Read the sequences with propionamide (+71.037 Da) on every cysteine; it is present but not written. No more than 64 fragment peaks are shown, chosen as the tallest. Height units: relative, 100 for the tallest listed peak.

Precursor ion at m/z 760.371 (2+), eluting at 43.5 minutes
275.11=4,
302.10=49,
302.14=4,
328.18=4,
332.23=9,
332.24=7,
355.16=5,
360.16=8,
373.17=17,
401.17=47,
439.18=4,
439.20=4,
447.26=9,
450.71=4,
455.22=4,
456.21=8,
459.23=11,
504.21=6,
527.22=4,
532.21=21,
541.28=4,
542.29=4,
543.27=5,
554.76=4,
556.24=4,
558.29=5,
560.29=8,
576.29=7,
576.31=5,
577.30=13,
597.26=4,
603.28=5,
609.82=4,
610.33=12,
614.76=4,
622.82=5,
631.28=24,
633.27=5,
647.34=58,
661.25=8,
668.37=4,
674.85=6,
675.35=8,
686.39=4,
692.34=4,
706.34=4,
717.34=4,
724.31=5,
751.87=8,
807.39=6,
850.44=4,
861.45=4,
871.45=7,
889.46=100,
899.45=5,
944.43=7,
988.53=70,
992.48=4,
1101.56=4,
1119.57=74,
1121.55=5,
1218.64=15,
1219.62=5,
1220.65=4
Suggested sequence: GDEVMVELAEN[Deamidated]GKK (0.98)
Chemical formula: C63H106N16O25S
Explained intensity: 72%
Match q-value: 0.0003
Protein's organism: Homo sapiens
Precursor neutral mass: 1518.727 Da
Peak identities:
mz,ion
302.10,b3
332.23,y3
373.17,a4
401.17,b4
447.26,y4
459.23,internal EVMV
504.21,a5
532.21,b5
558.29,y5-H2O
560.29,y10++
576.29,y5
603.28,a6
609.82,y11++
631.28,b6
647.34,y6
871.45,y8-H2O
889.46,y8
944.43,b9
988.53,y9
1101.56,y10-H2O
1119.57,y10
1218.64,y11

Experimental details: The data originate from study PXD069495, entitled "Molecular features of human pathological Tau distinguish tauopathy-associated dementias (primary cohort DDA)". The material is from Homo sapiens. Recorded for this sample: material: cerebral cortex; clinical group: Alzheimer disease; extract: sarkosyl-insoluble fraction. The digest was prepared with trypsin. Instrument | timsTOF Pro.